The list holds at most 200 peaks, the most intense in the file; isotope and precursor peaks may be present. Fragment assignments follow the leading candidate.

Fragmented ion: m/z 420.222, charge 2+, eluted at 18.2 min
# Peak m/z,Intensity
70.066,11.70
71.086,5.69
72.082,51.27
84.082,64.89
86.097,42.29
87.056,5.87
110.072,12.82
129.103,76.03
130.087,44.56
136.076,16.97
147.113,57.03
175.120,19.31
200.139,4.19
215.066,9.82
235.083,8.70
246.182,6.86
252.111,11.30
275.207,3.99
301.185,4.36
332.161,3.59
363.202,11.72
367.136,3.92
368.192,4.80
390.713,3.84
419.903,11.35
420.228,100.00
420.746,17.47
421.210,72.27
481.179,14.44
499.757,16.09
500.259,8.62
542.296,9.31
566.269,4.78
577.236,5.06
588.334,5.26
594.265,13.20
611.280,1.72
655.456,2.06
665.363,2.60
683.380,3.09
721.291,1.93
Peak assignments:
V immonium	72.082
K-17 immonium	84.082
L/I immonium	86.097
a1	87.056
H immonium	110.072
y1-18	129.103
y1-17	130.087
y1	147.113
b2-17	235.083
y2	246.182
b2	252.111
y6(2+)	363.202
b3	367.136
b4	481.179
a5	566.269
b5-17	577.236
y5	588.334
b5	594.265
Call: NHDNLVK (very likely)
Modifications: none
Molecular formula: C35H58N12O12
Calculated monoisotopic mass: 838.4297 Da
Bond coverage: 6 of 6
Observed mass: 838.429 Da
Residues the ladder does not order: none

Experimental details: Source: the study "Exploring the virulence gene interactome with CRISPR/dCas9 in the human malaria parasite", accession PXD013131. Species sampled: Plasmodium falciparum 3D7. The digest was prepared with trypsin. The spectra come from Q Exactive HF-X, and fragmentation was by HCD.